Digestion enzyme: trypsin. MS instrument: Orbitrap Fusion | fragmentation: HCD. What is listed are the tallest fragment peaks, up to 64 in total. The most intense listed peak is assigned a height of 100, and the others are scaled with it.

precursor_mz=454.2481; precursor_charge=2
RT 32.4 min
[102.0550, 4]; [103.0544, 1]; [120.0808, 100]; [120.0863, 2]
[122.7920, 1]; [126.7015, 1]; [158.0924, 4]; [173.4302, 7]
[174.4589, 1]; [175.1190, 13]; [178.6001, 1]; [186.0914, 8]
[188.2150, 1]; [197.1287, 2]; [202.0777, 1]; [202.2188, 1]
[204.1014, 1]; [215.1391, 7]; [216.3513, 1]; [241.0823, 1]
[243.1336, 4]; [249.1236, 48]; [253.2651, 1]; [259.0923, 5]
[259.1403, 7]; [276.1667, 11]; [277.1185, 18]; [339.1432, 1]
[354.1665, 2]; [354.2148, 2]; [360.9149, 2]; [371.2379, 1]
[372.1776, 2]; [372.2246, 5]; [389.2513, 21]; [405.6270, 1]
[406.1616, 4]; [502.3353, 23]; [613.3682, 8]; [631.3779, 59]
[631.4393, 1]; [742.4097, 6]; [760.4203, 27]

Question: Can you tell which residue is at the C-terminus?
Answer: Arginine, R.

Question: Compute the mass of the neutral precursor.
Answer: (m/z − 1.00728) × 2 = 906.482 Da.

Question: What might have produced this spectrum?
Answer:
- FEEILTR - near certain

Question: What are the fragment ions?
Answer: Imm-F 120.0808; y5+ 631.3779; a2+ 249.1236; y6+ 760.4203; y4+ 502.3353; y3+ 389.2513; b2+ 277.1185; y1+ 175.1190; y2+ 276.1667; y5-H2O+ 613.3682; y2-NH3+ 259.1403; int(LT) 215.1391; y6-H2O+ 742.4097; int(EE) 259.0923; y3-NH3+ 372.2246; Imm-E 102.0550; b3+ 406.1616; int(EI) 243.1336; y1-NH3+ 158.0924; int(LT-H2O) 197.1287; int(EEI) 372.1776; int(EEI-H2O) 354.1665; int(EE-H2O) 241.0823; y3-H2O+ 371.2379